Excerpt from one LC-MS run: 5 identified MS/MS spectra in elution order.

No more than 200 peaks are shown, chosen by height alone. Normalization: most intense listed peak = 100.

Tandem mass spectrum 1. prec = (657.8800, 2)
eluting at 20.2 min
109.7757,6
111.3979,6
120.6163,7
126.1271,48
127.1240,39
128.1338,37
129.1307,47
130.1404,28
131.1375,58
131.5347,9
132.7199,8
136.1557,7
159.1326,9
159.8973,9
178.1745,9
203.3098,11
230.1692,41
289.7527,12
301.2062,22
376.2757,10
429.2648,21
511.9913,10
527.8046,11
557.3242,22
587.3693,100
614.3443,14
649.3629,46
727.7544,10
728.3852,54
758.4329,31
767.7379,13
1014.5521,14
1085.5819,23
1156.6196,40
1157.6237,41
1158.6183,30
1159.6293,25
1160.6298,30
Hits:
1. (+229.16)-AQQGNPGGK(+229.16) [99%]
Share of listed intensity explained: 66%; Neutral mass: 1313.745 Da
Peaks accounted for: 126.1271 is reporter ion; 127.1240 is reporter ion; 128.1338 is reporter ion; 129.1307 is reporter ion; 130.1404 is reporter ion; 131.1375 is reporter ion; 230.1692 is cleaved tag; 301.2062 is b1; 376.2757 is y1; 429.2648 is b2; 557.3242 is b3; 587.3693 is y4; 614.3443 is b4; 649.3629 is prec-NH3(2+); 728.3852 is b5; 758.4329 is y6; 1014.5521 is y8

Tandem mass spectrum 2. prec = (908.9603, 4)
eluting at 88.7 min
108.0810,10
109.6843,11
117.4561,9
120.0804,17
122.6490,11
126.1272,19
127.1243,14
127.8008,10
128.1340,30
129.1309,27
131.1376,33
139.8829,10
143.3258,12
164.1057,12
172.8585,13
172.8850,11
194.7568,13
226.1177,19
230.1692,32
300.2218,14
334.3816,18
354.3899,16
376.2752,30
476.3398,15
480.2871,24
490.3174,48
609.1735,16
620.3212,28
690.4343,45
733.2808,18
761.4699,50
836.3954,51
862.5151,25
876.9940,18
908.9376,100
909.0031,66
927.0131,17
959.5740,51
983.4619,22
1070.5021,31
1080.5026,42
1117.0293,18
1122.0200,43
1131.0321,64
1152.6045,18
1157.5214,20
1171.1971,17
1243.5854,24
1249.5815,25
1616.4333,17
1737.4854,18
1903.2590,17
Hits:
1. (+229.16)-FQDSEFSSSQGEDEK(+229.16)TPQTSPTASINK(+229.16) [99%]
Share of listed intensity explained: 59%; Neutral mass: 3631.812 Da
Peaks accounted for: 120.0804 is imm. F; 126.1272 is reporter ion; 127.1243 is reporter ion; 128.1340 is reporter ion; 129.1309 is reporter ion; 131.1376 is reporter ion; 226.1177 is internal PQ; 230.1692 is cleaved tag; 376.2752 is y1; 480.2871 is y7(2+); 490.3174 is y2; 620.3212 is b3; 690.4343 is y4; 761.4699 is y5; 836.3954 is b5; 862.5151 is y6; 959.5740 is y7; 983.4619 is b6; 1070.5021 is b7; 1080.5026 is b15(2+); 1122.0200 is b16-H2O(2+); 1131.0321 is b16(2+); 1157.5214 is b8; 1243.5854 is b18(2+)

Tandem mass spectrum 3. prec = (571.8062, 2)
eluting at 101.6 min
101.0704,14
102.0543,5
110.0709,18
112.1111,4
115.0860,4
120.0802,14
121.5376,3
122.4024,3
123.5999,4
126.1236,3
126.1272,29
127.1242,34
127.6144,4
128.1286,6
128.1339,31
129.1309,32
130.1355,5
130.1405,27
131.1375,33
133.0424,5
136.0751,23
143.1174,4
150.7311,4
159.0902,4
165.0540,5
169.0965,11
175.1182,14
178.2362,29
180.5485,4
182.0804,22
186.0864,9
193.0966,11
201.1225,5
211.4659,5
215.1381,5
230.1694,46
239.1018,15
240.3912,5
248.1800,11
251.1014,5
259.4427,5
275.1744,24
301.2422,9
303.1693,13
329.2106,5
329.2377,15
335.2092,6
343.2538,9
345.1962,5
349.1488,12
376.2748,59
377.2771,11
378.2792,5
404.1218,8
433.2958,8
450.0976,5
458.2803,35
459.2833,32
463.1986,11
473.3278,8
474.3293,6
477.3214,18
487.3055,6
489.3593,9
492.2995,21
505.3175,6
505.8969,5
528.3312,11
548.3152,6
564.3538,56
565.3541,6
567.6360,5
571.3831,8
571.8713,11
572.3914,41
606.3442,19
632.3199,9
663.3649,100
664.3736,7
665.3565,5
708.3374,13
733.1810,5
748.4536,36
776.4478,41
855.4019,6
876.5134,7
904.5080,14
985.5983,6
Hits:
1. (+229.16)-VYNGLQGY [99%]
Share of listed intensity explained: 47%; Neutral mass: 1141.598 Da
Peaks accounted for: 101.0704 is imm. Q; 126.1236 is reporter ion; 126.1272 is reporter ion; 127.1242 is reporter ion; 128.1286 is reporter ion; 128.1339 is reporter ion; 129.1309 is reporter ion; 130.1355 is reporter ion; 130.1405 is reporter ion; 131.1375 is reporter ion; 136.0751 is imm. Y; 182.0804 is y1; 230.1694 is cleaved tag; 239.1018 is y2; 301.2422 is a1; 329.2377 is b1; 349.1488 is y3-H2O; 492.2995 is b2; 606.3442 is b3; 663.3649 is b4; 664.3736 is b4 isotope; 748.4536 is a5; 776.4478 is b5; 876.5134 is a6; 904.5080 is b6

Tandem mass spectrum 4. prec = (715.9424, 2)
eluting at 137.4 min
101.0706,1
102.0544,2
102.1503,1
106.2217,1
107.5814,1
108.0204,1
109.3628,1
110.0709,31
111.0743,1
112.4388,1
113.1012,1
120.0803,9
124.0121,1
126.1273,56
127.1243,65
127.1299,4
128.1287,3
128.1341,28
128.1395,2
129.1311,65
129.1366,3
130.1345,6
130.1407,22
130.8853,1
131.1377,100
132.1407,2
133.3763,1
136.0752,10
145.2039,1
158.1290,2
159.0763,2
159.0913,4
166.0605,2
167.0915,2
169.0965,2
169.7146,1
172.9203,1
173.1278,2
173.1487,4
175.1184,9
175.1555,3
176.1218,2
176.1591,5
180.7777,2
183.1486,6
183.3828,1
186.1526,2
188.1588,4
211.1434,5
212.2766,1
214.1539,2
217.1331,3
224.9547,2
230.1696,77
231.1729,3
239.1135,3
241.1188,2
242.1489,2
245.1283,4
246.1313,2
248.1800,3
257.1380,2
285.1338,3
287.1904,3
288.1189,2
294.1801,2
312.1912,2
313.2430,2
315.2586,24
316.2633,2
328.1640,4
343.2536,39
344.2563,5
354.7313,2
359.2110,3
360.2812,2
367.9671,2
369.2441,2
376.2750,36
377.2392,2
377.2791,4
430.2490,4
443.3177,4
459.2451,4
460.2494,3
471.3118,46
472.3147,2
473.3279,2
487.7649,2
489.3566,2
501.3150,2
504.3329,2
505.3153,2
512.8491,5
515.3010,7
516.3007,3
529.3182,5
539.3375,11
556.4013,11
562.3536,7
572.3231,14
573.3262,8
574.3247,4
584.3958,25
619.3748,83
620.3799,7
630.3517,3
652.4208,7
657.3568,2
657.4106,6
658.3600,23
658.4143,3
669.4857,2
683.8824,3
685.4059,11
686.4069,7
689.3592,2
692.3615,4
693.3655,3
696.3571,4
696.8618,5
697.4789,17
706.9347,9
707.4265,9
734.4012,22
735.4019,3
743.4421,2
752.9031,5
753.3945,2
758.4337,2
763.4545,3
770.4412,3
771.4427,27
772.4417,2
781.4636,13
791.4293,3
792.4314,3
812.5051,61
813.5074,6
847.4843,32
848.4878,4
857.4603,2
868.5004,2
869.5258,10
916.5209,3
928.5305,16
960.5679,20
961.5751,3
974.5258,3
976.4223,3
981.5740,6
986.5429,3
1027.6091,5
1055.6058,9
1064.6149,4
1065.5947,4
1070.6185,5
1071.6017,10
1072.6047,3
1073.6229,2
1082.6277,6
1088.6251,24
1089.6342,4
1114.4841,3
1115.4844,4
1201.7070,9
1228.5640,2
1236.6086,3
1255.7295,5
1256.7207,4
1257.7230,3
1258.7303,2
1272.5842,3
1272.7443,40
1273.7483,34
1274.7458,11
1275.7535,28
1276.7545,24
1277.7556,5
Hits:
1. (+229.16)-IQILDGWK(+229.16) [99%]
Share of listed intensity explained: 61%; Neutral mass: 1429.870 Da
Peaks accounted for: 101.0706 is imm. Q; 126.1273 is reporter ion; 127.1243 is reporter ion; 127.1299 is reporter ion; 128.1287 is reporter ion; 128.1341 is reporter ion; 128.1395 is reporter ion; 129.1311 is reporter ion; 129.1366 is reporter ion; 130.1345 is reporter ion; 130.1407 is reporter ion; 131.1377 is reporter ion; 132.1407 is reporter ion isotope; 159.0913 is imm. W; 214.1539 is internal QI-CO; 230.1696 is cleaved tag; 231.1729 is cleaved tag isotope; 242.1489 is internal QI; 315.2586 is a1; 316.2633 is a1 isotope; 343.2536 is b1; 344.2563 is b1 isotope; 376.2750 is y1; 377.2791 is y1 isotope; 443.3177 is a2; 471.3118 is b2; 472.3147 is b2 isotope; 556.4013 is a3; 562.3536 is y2; 584.3958 is b3; 619.3748 is y3; 620.3799 is y3 isotope; 669.4857 is a4; 697.4789 is b4; 706.9347 is prec-H2O(2+); 707.4265 is prec-NH3(2+); 734.4012 is y4; 735.4019 is y4 isotope; 812.5051 is b5; 813.5074 is b5 isotope; 847.4843 is y5; 848.4878 is y5 isotope; 869.5258 is b6; 960.5679 is y6; 961.5751 is y6 isotope; 1027.6091 is a7; 1055.6058 is b7; 1070.6185 is y7-H2O; 1071.6017 is y7-NH3; 1072.6047 is y7-NH3 isotope; 1088.6251 is y7; 1089.6342 is y7 isotope
Apparently also in the isolation window: (+229.16)-EAVELPLTHFELYK(+229.16) [z=3] - 430.2490 is b2; 529.3182 is b3; 539.3375 is y2; 652.4208 is y3; 658.3600 is b4; 771.4427 is b5; 781.4636 is y4; 868.5004 is b6; 928.5305 is y5; 981.5740 is b7; 1065.5947 is y6; 1082.6277 is b8

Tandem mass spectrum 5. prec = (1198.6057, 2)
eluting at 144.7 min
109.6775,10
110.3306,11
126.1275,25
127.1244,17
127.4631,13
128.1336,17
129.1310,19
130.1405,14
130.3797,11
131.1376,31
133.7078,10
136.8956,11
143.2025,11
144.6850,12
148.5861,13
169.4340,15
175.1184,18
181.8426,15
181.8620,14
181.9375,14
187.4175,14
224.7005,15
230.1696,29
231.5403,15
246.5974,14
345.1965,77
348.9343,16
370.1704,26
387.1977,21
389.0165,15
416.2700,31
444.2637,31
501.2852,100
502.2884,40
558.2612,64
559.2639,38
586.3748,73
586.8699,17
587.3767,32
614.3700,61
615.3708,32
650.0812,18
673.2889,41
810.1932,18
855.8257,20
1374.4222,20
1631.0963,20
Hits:
1. (+229.16)-DVGLPLC(+57.02)QALVEAENGNPDR [90%]
Share of listed intensity explained: 66%; Neutral mass: 2395.197 Da
Peaks accounted for: 126.1275 is reporter ion; 127.1244 is reporter ion; 128.1336 is reporter ion; 129.1310 is reporter ion; 130.1405 is reporter ion; 131.1376 is reporter ion; 175.1184 is y1; 230.1696 is cleaved tag; 345.1965 is b1; 370.1704 is y3-NH3; 387.1977 is y3; 416.2700 is a2; 444.2637 is b2; 501.2852 is b3; 502.2884 is b3 isotope; 558.2612 is y5; 559.2639 is y5 isotope; 586.3748 is a4; 587.3767 is a4 isotope; 614.3700 is b4; 615.3708 is b4 isotope

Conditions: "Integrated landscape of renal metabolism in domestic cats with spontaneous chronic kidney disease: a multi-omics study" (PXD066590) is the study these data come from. Species of origin: Felis catus. Sample details: material: kidney cortex. For digestion, trypsin was used. For these measurements the instrument was Orbitrap Fusion Lumos.